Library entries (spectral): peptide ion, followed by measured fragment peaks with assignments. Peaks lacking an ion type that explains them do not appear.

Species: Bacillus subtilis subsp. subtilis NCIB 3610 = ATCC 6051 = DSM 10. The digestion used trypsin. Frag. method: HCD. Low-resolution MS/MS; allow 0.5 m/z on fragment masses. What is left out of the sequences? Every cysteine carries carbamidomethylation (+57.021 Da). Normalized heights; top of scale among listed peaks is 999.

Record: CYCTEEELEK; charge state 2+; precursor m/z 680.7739
258.15 87 (y2-H2O) / 276.19 95 (y2) / 296.06 999 (a2) / 324.09 191 (b2) / 372.18 27 (y3-NH3)
389.19 117 (y3) / 484.08 119 (b3) / 485.07 22 (b3 M+1) / 500.16 27 (y4-H2O) / 501.14 28 (y4-NH3)
518.15 83 (y4) / 629.16 22 (y5-H2O) / 647.25 94 (y5) / 648.24 19 (y5 M+1) / 671.73 36 (parent-H2O(2+))
758.38 29 (y6-H2O) / 776.25 108 (y6) / 777.30 27 (y6 M+1) / 877.34 225 (y7) / 878.38 53 (y7 M+1)
954.29 21 (b7-H2O) / 1019.30 21 (y8-H2O) / 1020.41 49 (y8-NH3) / 1037.43 360 (y8) / 1038.53 135 (y8 M+1)
Match confidence: firm